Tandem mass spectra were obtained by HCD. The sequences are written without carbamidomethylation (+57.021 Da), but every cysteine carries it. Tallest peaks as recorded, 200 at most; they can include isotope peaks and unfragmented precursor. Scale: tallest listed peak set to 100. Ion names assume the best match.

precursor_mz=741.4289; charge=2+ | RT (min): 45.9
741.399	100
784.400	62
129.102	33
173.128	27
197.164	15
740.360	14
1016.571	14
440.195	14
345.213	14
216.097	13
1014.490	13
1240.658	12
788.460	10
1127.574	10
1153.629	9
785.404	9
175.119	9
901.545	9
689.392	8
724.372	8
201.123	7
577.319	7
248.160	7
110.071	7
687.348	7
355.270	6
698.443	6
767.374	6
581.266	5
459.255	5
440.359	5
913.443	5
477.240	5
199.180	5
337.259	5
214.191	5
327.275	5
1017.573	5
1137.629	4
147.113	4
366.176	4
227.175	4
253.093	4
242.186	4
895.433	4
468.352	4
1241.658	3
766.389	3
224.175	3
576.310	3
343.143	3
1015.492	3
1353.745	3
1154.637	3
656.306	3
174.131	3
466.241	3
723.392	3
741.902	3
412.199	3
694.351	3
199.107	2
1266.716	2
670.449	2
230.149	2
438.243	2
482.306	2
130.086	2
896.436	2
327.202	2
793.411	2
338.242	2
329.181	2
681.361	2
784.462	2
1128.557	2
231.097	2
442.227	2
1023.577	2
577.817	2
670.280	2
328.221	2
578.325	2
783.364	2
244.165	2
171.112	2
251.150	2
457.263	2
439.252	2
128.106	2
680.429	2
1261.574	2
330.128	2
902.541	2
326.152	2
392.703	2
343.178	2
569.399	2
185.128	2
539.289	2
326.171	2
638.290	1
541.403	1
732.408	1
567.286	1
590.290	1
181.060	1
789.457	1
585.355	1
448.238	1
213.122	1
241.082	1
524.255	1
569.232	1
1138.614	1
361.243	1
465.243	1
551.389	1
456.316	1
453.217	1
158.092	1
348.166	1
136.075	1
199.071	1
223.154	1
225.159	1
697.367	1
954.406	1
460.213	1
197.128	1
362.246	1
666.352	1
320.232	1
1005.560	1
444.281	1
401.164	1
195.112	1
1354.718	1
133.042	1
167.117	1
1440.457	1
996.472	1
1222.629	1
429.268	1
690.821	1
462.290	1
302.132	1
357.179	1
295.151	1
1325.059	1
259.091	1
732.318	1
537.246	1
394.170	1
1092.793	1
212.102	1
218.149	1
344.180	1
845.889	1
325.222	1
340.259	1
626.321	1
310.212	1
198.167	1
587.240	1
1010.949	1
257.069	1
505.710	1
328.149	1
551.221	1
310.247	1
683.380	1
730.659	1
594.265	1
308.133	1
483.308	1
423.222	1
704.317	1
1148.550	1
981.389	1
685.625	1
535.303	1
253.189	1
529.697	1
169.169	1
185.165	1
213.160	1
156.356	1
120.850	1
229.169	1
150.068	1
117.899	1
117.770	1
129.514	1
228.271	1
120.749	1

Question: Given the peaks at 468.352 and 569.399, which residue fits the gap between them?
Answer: Gap 101.047: threonine (T), residue mass 101.048.

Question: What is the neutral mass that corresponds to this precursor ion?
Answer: Applying (m/z − 1.00728) × 2 yields 1480.843 Da.

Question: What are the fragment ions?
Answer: 147.113 = y1+, 248.160 = y2+, 345.213 = y3+, 459.255 = y4+, 590.290 = y5+, 687.348 = y6+, 784.400 = y7+, 392.703 = y7++, 913.443 = y8+, 1014.490 = y9+, 1127.574 = y10+, 1240.658 = y11+, 1353.745 = y12+, 242.186 = b2+, 355.270 = b3+, 468.352 = b4+, 569.399 = b5+, 698.443 = b6+, 1137.629 = b10+, 129.102 = y1-H2O+, 130.086 = y1-NH3+, 230.149 = y2-H2O+, 327.202 = y3-H2O+, 442.227 = y4-NH3+, 766.389 = y7-H2O+, 767.374 = y7-NH3+, 895.433 = y8-H2O+, 996.472 = y9-H2O+, 224.175 = b2-H2O+, 225.159 = b2-NH3+, 337.259 = b3-H2O+, 338.242 = b3-NH3+, 551.389 = b5-H2O+, 680.429 = b6-H2O+, 214.191 = a2+, 327.275 = a3+, 440.359 = a4+, 541.403 = a5+, 670.449 = a6+, 167.117 = int PP-CO, 171.112 = int PT-CO, 195.112 = int PP, 199.107 = int PT, 199.180 = int IL-CO, 212.102 = int NP, 227.175 = int IL, 231.097 = int TE, 310.212 = int LLT-H2O, 326.152 = int PPM, 326.171 = int LTE-H2O, 328.149 = int TEP, 328.221 = int LLT, 340.259 = int ILL, 343.143 = int PMN, 344.180 = int LTE, 440.195 = int PPMN, 457.263 = int LLTE, 537.246 = int PPMNP, 785.404 = y7+ M+1, 896.436 = y8-H2O+ M+1, 1015.492 = y9+ M+1, 1241.658 = y11+ M+1

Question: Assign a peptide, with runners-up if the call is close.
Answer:
1. KILLTEPPMNPTK	90%